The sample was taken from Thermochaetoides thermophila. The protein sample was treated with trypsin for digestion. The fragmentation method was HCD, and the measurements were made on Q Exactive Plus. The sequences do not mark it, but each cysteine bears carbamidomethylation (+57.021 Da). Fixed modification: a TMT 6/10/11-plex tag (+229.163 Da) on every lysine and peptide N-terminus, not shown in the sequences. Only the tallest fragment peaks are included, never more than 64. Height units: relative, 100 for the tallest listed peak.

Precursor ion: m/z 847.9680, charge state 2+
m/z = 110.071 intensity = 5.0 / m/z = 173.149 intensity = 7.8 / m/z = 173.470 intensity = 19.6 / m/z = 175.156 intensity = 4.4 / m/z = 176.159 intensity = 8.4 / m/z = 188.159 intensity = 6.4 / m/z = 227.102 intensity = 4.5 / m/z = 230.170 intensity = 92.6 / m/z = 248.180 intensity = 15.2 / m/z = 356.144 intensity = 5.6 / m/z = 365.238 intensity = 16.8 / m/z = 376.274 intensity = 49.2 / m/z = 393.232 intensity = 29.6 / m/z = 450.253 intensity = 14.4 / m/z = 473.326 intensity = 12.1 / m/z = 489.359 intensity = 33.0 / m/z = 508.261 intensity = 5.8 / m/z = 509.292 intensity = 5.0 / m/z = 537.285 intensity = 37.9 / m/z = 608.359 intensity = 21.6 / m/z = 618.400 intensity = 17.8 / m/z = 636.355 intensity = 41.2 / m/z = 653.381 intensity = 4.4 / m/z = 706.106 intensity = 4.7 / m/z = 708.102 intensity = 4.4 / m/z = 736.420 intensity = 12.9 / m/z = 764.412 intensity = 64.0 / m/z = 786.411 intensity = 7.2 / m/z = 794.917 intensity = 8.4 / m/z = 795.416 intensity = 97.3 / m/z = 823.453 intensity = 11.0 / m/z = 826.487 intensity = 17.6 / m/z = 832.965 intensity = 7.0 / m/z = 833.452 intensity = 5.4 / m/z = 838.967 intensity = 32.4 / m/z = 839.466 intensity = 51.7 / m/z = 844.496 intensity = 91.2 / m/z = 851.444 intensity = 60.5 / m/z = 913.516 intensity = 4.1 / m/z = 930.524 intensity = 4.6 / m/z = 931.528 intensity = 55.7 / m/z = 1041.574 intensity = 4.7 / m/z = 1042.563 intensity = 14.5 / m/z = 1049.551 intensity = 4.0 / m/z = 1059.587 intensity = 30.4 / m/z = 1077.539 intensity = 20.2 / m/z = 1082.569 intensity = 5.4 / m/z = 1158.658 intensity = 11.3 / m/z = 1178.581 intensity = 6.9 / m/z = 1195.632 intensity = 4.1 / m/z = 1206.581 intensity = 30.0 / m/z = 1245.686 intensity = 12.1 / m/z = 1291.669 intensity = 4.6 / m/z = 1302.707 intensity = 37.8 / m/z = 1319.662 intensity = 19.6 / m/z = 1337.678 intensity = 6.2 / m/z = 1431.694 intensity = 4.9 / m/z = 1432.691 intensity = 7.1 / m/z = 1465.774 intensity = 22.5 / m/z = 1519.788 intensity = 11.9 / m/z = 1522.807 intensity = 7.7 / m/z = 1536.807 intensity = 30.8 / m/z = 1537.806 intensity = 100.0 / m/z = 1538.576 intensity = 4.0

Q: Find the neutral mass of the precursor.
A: 1693.921 Da, where the mass equals 2 times (m/z − 1.00728).

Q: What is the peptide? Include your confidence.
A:
* YGSVQSPEELK (confidence 99%)

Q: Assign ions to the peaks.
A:
mz,ion
227.102,internal PE
230.170,tag ion
356.144,internal PEE
365.238,a1
376.274,y1
393.232,b1
450.253,b2
489.359,y2
509.292,a3
537.285,b3
608.359,a4
618.400,y3
636.355,b4
736.420,a5
764.412,b5
823.453,a6
826.487,y5-H2O
838.967,parent-H2O^2
839.466,parent-H2O^2 iso1
844.496,y5
851.444,b6
913.516,y6-H2O
931.528,y6
1041.574,y7-H2O
1042.563,y7-NH3
1059.587,y7
1077.539,b8
1158.658,y8
1178.581,a9
1206.581,b9
1245.686,y9
1291.669,a10
1302.707,y10
1319.662,b10